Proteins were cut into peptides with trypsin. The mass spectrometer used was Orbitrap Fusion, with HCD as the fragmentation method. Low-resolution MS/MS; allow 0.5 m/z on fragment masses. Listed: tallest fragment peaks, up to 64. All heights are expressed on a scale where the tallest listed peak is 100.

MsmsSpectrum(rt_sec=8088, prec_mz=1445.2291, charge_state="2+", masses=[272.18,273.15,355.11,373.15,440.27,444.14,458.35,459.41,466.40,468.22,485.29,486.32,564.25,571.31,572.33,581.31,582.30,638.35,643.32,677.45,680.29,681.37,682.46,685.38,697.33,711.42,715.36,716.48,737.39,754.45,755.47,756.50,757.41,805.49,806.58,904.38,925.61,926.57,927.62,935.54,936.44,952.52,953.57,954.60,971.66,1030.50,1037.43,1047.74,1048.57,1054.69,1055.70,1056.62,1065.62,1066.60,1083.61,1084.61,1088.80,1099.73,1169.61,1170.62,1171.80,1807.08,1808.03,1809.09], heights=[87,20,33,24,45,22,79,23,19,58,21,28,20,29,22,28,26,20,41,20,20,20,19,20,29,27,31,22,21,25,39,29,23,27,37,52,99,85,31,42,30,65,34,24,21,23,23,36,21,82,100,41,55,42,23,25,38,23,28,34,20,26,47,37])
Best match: N[+0.9840]GVTLNDGPTLPAGAELVDEPAWLWPR
Match confidence: 0.90
Next best: none found
Mods: deamidation on N1 | Molecular formula: C131H197N33O41 | Error: +3.2 ppm | Matched intensity: 44% | Residues the ladder does not order: N1-T4, N6-D7, G8-L11, P12-V18, P21-W23, W25-R27
Peak labels: 272.18 -> b3 or y2, 373.15 -> b4, 440.27 -> y3-H2O, 458.35 -> y3, 459.41 -> y3 13C, 468.22 -> b5-H2O, 486.32 -> b5, 571.31 -> y4, 697.33 -> b7-H2O, 715.36 -> b7, 754.45 -> b8-H2O, 755.47 -> b8-NH3, 904.38 -> y16++, 925.61 -> y7, 952.52 -> b10-H2O, 953.57 -> b10-H2O 13C, 1054.69 -> y8, 1065.62 -> b11-H2O, 1066.60 -> b11-H2O 13C, 1083.61 -> b11, 1169.61 -> y9, 1807.08 -> y16